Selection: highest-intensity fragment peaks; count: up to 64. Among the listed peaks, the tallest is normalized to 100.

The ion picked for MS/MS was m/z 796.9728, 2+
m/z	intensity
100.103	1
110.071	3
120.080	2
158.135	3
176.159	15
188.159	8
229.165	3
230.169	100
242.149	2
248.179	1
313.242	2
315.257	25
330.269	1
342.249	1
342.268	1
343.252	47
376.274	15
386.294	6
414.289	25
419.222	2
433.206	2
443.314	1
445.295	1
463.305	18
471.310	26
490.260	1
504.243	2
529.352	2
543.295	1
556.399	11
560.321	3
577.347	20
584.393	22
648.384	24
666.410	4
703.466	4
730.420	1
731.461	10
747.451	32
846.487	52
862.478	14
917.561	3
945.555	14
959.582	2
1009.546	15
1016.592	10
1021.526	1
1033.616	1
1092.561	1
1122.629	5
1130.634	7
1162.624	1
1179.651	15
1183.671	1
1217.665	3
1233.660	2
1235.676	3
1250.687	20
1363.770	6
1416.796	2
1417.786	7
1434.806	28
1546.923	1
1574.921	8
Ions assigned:
120.080 → immonium F
230.169 → intact tag
242.149 → internal AGL
315.257 → a(1)
343.252 → b(1)
376.274 → y(1)
386.294 → a(2)
414.289 → b(2)
433.206 → internal GLFD
443.314 → a(3)
445.295 → y(2)-H2O
463.305 → y(2)
471.310 → b(3)
556.399 → a(4)
560.321 → y(3)-NH3
577.347 → y(3)
584.393 → b(4)
648.384 → y(4)
703.466 → a(5)
730.420 → y(5)-NH3
731.461 → b(5)
747.451 → y(5)
846.487 → b(6)
862.478 → y(6)
917.561 → a(7)
945.555 → b(7)
1009.546 → y(7)
1016.592 → b(8)
1122.629 → y(8)
1130.634 → b(9)
1162.624 → y(9)-NH3
1179.651 → y(9)
1217.665 → b(10)
1233.660 → y(10)-NH3
1250.687 → y(10)
Assignment: (tmt)-LAGLFDVANSK(tmt) (confident, 99%)
Modifications: a TMT 6/10/11-plex tag on the N-terminus and a TMT 6/10/11-plex tag on K11; Matched intensity: 83%; Bonds covered: 10 of 10; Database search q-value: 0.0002

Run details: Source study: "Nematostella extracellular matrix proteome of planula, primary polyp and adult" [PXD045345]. Origin (species): Nematostella vectensis. Recorded for this sample: material: decellularized mesoglea (extracellular matrix). Cleaved with trypsin. Data were collected on Q Exactive.